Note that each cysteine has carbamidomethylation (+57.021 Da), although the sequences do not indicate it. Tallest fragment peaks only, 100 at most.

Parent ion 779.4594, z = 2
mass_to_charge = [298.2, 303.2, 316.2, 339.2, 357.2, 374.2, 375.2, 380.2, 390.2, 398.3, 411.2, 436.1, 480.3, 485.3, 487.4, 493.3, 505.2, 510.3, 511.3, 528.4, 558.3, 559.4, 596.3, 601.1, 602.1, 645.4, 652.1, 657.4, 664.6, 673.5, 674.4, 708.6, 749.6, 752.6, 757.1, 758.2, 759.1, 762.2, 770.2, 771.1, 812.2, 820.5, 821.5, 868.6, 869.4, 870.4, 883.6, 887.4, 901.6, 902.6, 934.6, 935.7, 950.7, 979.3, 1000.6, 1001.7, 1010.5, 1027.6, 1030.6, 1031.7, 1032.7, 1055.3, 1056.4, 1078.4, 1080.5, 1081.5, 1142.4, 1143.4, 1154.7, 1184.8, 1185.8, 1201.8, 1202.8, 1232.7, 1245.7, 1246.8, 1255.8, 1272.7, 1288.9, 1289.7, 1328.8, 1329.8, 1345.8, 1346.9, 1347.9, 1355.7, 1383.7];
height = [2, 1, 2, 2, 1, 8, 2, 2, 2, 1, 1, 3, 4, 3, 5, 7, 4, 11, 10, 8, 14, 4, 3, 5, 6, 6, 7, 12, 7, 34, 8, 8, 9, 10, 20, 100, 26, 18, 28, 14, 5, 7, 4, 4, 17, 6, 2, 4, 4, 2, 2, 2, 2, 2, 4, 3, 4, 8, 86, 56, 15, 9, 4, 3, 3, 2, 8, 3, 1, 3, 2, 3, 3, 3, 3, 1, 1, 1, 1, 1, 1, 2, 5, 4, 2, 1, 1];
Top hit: IVGSK[+43.0058]PLYVALAQR
Est. probability: 90%
Modified residues: carbamylation on K5 | Calculated mass: 1556.9039 Da | Explained intensity: 39% | Bonds covered: 9 of 13 | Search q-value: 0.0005 | Observed mass: 1556.904 Da | Order taken from the database: I1-V2, G3-S4, P6-L7, Q13-R14
Assignments: y2 at 303.2, b4-H2O at 339.2, y3 at 374.2, y3 isotope at 375.2, y4 at 487.4, b5-H2O at 510.3, b5 at 528.4, y5 at 558.3, y5 isotope at 559.4, y6 at 657.4, y12++ at 673.5, y7 at 820.5, y7 isotope at 821.5, b8-H2O at 883.6, b8 at 901.6, b8 isotope at 902.6, b9 at 1000.6, b9 isotope at 1001.7, y9 at 1030.6, y9 isotope at 1031.7, y10 at 1201.8, y10 isotope at 1202.8, b12 at 1255.8, y12 at 1345.8, y12 isotope at 1346.9

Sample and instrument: Species in the dataset: Homo sapiens and Mus musculus. Recorded for this sample: method: CID, ion trap MS/MS peak list (MaxQuant). The protease here was trypsin. Fragment tolerance: 0.5 m/z.